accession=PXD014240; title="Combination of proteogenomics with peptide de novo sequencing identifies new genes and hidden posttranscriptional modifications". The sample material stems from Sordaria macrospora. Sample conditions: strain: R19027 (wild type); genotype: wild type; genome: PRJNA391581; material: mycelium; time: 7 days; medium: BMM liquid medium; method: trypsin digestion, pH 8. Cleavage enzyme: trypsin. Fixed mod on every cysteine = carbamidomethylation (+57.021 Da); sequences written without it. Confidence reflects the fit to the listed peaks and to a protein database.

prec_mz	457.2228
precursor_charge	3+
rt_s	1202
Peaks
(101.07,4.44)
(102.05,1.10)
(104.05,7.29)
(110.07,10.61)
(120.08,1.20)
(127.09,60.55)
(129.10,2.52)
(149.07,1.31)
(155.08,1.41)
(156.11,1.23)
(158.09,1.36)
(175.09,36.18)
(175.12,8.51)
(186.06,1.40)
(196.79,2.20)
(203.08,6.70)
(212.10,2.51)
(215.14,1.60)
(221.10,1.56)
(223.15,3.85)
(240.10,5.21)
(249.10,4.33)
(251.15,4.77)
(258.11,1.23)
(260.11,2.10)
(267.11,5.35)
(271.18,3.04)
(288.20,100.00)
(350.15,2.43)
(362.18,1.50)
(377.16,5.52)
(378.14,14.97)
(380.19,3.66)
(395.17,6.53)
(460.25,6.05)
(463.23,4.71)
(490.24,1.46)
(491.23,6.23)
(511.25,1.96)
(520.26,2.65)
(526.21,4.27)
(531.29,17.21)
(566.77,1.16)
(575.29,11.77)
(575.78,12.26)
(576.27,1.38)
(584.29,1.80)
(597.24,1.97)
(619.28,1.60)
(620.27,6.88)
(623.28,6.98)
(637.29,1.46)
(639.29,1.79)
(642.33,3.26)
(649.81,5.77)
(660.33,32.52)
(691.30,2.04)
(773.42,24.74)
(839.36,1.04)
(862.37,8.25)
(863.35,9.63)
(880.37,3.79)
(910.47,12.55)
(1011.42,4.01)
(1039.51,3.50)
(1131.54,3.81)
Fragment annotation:
* 102.05 = immonium E
* 104.05 = immonium M
* 110.07 = immonium H
* 158.09 = y1-NH3
* 175.09 = a2
* 175.12 = y1
* 203.08 = b2
* 223.15 = int(HI-CO)
* 240.10 = int(QE-H2O)
* 249.10 = int(EH-H2O)
* 251.15 = int(HI)
* 258.11 = int(QE)
* 260.11 = int(MQ)
* 267.11 = int(EH)
* 271.18 = y2-NH3
* 288.20 = y2
* 362.18 = int(EHI-H2O)
* 377.16 = int(QEH-H2O)
* 380.19 = int(EHI)
* 395.17 = int(QEH)
* 460.25 = y4
* 511.25 = y9-H2O++
* 520.26 = y9++
* 526.21 = int(MQEH)
* 531.29 = y5
* 575.29 = y10-H2O++
* 575.78 = y10-NH3++
* 584.29 = y10++
* 597.24 = b5
* 649.81 = y11++
* 660.33 = y6
* 773.42 = y7
* 910.47 = y8
* 1039.51 = y9
Putative peptide: AMQEHIEAGDIR (near certain)
Chemical formula: C56H92N18O20S
Organism: Sordaria macrospora
Residues whose order the peaks leave open: G9-D10